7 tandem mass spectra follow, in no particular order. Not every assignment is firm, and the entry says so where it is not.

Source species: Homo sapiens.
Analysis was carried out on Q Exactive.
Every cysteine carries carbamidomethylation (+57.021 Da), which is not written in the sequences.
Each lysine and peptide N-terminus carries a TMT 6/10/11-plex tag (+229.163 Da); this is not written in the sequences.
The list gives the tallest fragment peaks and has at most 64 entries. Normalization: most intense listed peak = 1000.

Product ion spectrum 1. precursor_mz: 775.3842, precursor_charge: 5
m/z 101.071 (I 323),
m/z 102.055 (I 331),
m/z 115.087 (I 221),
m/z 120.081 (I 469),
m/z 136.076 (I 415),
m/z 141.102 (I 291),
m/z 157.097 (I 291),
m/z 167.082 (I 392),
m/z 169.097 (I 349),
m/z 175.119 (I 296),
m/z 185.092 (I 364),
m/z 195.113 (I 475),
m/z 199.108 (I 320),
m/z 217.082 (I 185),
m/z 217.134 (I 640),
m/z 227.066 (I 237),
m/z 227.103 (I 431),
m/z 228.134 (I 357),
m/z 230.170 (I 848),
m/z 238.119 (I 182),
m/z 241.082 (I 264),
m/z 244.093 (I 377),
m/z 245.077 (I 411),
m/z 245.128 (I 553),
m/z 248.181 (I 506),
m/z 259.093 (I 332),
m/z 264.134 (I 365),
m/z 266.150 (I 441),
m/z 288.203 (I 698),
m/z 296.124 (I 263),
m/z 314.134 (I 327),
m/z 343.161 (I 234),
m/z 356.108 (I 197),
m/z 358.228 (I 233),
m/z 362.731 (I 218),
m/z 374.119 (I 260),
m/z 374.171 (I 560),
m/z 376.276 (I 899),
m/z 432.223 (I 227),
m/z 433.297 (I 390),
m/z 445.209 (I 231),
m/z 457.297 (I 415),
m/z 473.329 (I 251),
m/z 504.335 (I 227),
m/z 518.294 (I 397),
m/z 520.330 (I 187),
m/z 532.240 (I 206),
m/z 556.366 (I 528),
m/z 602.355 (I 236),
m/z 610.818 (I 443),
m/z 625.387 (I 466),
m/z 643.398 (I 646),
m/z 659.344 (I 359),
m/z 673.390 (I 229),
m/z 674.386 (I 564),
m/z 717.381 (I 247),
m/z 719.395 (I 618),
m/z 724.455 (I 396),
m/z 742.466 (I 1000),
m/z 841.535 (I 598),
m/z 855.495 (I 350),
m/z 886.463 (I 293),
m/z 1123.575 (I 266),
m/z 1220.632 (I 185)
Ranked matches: unidentified

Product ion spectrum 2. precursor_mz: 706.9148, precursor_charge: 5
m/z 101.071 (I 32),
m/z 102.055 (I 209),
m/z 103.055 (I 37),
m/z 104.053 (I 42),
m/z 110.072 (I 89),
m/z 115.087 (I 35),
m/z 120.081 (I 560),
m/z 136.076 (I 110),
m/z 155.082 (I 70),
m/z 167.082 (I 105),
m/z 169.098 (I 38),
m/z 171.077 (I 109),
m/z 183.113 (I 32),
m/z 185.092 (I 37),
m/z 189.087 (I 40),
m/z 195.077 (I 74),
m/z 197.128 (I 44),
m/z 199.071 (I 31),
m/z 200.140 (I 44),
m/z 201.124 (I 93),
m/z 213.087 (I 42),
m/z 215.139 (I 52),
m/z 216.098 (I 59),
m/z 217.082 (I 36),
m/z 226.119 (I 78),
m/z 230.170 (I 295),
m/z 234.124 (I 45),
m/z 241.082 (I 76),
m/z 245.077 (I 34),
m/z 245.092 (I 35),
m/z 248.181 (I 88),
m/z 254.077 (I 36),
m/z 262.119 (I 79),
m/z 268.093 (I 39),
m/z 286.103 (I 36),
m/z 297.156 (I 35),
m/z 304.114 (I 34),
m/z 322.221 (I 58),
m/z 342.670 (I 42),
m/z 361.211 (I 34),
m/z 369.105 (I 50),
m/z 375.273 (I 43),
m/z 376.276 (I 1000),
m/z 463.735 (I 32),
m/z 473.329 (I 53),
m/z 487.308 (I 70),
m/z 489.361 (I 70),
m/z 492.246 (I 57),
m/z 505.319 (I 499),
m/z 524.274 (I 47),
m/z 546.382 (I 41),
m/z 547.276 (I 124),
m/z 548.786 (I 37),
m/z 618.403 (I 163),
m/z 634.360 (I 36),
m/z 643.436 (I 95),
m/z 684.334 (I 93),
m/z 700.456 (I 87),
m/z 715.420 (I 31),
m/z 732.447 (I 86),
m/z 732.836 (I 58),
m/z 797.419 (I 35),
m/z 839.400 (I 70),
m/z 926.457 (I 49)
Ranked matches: not identified

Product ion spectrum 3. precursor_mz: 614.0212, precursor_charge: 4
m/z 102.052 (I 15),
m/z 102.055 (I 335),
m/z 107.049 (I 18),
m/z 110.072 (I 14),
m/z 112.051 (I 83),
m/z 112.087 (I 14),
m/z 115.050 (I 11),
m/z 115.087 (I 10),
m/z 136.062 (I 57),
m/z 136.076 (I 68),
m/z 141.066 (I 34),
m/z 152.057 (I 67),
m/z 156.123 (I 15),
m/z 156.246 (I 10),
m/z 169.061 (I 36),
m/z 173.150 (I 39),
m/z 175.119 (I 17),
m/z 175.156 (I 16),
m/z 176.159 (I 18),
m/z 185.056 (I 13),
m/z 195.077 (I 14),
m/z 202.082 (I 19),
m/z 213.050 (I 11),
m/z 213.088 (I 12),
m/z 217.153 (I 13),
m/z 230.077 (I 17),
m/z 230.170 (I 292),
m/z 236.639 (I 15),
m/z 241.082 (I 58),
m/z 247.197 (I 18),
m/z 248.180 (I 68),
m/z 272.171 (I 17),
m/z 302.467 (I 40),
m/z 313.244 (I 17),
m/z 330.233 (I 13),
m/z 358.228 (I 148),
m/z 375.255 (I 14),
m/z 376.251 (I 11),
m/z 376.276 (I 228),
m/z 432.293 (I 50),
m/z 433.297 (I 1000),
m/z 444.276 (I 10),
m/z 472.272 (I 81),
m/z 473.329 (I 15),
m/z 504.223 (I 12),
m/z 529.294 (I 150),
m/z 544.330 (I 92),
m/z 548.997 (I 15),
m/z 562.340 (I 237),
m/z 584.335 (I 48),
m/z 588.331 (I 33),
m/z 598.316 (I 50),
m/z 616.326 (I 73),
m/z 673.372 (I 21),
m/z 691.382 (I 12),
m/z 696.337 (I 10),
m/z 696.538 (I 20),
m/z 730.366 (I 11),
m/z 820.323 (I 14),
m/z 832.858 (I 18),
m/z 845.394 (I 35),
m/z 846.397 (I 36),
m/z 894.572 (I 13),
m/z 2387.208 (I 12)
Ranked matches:
1. QNGSNDSDRYS[Phospho]DNEEGK (55%)
2. QNGSNDS[Phospho]DRYSDNEEGK (40%)
From protein: Lamina-associated polypeptide 2, isoform alpha (TMPO, P42166); Position in protein: 174-190; Species: Homo sapiens
Peak assignments for the leading candidate:
immonium E	102.055
immonium R-NH3	112.087
immonium Y	136.076
internal SN	202.082
y2++	217.153
internal ND	230.077
intact tag	230.170
a1+	330.233
b1+	358.228
y1+	376.276
y2+	433.297
a2+	444.276
b2+	472.272
b3+	529.294
y3-H2O+	544.330
y3+	562.340
a4+	588.331
b4-H2O+	598.316
b4+	616.326
y4-H2O+	673.372
y4+	691.382
b5+	730.366
b13-H3PO4++	832.858
b6+	845.394
b6+ isotope	846.397

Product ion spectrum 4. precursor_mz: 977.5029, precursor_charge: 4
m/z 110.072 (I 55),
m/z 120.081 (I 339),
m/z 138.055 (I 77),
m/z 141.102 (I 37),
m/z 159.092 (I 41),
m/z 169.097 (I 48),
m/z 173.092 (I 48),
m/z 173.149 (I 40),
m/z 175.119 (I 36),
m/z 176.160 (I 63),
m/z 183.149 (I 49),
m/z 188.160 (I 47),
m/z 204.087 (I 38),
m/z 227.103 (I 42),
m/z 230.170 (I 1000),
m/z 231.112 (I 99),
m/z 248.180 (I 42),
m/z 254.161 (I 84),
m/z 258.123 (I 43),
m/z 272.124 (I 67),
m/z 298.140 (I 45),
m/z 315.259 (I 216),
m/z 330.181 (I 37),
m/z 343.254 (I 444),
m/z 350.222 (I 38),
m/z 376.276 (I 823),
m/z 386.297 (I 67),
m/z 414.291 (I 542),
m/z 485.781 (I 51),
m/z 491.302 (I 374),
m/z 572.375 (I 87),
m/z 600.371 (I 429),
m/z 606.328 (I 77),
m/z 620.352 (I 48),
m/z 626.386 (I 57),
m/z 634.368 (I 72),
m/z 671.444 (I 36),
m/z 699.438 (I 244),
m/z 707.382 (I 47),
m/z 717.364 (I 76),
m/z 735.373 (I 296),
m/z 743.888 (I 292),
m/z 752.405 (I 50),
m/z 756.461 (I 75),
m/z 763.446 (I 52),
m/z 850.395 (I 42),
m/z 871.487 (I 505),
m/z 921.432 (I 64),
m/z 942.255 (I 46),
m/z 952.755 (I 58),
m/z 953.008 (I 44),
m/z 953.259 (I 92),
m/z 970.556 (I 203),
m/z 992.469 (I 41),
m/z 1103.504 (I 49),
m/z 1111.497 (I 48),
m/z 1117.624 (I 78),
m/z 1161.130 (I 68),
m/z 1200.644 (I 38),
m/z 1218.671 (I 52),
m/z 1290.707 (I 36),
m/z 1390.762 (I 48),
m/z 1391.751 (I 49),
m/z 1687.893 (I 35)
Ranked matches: unknown

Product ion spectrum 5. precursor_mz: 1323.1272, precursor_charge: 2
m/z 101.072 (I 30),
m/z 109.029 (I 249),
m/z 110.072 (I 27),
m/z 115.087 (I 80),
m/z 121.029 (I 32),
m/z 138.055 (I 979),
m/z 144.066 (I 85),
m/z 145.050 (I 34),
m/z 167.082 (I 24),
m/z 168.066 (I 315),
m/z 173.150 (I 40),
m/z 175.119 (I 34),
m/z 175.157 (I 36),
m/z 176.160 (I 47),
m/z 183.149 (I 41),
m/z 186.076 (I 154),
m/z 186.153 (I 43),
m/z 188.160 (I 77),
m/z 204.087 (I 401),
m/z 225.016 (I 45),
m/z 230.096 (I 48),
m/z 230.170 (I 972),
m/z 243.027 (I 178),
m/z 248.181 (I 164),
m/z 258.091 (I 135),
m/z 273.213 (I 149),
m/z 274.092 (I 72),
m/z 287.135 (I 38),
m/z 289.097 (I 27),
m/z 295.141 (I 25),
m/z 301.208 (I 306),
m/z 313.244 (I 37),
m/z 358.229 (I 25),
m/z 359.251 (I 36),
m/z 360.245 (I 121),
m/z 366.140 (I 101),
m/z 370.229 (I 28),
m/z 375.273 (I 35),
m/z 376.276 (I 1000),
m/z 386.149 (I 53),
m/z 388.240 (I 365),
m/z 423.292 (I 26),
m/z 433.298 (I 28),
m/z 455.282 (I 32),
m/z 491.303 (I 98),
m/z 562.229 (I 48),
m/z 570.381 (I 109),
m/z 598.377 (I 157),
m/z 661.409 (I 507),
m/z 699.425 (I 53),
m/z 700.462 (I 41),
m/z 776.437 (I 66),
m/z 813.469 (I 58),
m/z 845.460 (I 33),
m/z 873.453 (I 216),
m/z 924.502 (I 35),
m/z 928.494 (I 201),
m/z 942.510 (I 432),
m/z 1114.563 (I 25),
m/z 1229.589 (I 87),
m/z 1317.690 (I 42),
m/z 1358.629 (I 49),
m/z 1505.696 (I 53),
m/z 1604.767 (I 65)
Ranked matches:
1. ASPITNDGEDEFVPS[Phospho]DGLDK selected as M+1 (99%)
Modified residues: phosphorylation on S15; Molecular formula: C105[13C]8H177N24[15N]2O44P; Monoisotopic mass: 2643.2359 Da; From protein: DNA topoisomerase 2-beta (TOP2B, Q02880); Position in protein: 1399-1418; Species: Homo sapiens
Peak assignments:
intact tag	230.170
a1+	273.213
b1+	301.208
y1-NH3+	359.251
a2+	360.245
b2-H2O+	370.229
y1+	376.276
b2+	388.240
y2+	491.303
a4+	570.381
b4+	598.377
y4+	661.409
b5+	699.425
y5+	776.437
b6+	813.469
y6-H3PO4+	845.460
b7+	928.494
y7-H3PO4+	942.510
b9+	1114.563
b10+	1229.589
y10-H3PO4+	1317.690
b11+	1358.629
b12+	1505.696
b13+	1604.767

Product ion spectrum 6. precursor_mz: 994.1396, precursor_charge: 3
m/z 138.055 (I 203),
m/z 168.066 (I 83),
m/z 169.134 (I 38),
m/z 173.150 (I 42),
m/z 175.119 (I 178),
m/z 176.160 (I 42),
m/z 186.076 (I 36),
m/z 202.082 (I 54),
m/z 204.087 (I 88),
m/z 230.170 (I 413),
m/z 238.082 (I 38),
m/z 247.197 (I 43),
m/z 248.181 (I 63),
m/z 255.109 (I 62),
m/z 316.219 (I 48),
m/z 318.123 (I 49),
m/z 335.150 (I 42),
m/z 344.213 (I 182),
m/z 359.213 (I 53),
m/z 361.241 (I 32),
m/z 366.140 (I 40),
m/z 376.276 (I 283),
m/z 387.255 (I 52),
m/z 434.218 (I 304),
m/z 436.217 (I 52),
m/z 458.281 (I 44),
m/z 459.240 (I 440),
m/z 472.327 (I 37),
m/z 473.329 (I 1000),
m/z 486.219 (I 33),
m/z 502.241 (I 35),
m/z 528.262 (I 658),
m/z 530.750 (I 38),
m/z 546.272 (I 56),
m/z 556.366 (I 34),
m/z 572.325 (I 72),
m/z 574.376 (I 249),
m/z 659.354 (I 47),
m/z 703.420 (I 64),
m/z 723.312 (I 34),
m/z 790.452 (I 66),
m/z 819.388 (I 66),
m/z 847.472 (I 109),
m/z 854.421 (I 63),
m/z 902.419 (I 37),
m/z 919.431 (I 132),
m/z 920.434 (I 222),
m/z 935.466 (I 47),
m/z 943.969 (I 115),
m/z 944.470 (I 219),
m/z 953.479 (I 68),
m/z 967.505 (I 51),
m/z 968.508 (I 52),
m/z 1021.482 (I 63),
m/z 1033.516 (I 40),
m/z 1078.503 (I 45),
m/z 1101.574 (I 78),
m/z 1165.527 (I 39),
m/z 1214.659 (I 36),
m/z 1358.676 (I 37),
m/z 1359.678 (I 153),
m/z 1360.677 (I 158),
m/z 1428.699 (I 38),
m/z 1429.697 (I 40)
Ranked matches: no reliable match

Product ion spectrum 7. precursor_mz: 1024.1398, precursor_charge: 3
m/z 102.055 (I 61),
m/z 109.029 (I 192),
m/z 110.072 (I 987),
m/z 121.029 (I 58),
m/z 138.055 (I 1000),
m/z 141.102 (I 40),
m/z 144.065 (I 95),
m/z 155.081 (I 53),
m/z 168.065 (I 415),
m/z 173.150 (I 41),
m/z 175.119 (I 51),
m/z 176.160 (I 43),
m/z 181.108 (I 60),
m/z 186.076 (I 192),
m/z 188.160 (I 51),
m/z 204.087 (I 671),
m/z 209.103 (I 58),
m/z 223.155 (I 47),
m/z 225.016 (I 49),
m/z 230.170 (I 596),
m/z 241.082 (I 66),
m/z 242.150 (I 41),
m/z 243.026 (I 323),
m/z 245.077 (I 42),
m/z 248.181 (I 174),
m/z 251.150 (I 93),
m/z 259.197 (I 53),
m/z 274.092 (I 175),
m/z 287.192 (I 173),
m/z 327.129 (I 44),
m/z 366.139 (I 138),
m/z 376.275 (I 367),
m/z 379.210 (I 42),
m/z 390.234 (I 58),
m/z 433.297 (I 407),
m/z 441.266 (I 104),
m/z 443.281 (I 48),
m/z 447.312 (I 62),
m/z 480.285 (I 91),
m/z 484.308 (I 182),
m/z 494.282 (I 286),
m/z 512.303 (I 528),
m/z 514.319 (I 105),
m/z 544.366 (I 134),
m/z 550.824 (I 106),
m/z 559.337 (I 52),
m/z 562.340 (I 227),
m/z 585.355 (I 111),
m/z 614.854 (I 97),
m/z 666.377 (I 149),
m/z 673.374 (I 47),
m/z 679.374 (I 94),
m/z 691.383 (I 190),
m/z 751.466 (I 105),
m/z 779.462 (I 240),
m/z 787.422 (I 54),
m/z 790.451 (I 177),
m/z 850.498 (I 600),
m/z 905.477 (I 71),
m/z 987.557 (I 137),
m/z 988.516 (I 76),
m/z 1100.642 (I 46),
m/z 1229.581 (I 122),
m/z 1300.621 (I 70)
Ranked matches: unidentified